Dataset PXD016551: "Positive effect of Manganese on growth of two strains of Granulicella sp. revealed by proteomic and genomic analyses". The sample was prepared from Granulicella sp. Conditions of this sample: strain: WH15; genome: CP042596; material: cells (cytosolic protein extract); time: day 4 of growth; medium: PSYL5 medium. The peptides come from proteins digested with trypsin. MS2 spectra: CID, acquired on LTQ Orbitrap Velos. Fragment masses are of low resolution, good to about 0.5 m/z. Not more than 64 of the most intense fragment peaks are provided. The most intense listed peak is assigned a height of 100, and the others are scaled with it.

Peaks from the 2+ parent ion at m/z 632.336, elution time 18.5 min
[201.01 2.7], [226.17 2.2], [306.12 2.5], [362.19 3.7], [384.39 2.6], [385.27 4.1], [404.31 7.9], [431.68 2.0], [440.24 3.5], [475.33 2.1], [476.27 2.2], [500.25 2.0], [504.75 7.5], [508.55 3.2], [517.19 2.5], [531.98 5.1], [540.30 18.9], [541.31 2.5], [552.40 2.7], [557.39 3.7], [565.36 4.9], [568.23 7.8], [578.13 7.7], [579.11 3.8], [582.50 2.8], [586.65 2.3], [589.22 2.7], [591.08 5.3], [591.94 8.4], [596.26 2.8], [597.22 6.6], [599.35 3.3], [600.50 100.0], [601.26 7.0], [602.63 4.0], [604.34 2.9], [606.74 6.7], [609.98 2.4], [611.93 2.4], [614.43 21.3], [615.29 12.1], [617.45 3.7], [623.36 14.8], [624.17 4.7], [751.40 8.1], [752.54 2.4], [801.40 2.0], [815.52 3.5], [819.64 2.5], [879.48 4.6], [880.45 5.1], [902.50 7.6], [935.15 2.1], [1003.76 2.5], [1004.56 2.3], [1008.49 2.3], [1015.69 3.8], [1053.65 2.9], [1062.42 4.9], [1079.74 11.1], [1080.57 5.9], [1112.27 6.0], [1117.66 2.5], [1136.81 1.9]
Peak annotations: 362.19 is y3 | 475.33 is y4 | 604.34 is y5 | 751.40 is y6 | 879.48 is y7 | 1008.49 is y8 | 1079.74 is y9 | 540.30 is y9^2 | 385.27 is b4 | 902.50 is b8 | 1117.66 is b10 | 623.36 is p-H2O^2 | 752.54 is y6 iso1 | 1080.57 is y9 iso1
Candidate peptides:
1) ALAEKM[+15.9949]ELTNK (99%)
Modified residues: oxidation on M6; Molecular formula: C53H94N14O19S; Theoretical neutral mass: 1262.6540 Da; Explained intensity: 22%; Bond coverage: 8 of 10; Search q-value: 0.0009; From protein: Viral histone-like protein (GRAN_1759, A0A4Q0T8T8); Precursor neutral mass: 1262.657 Da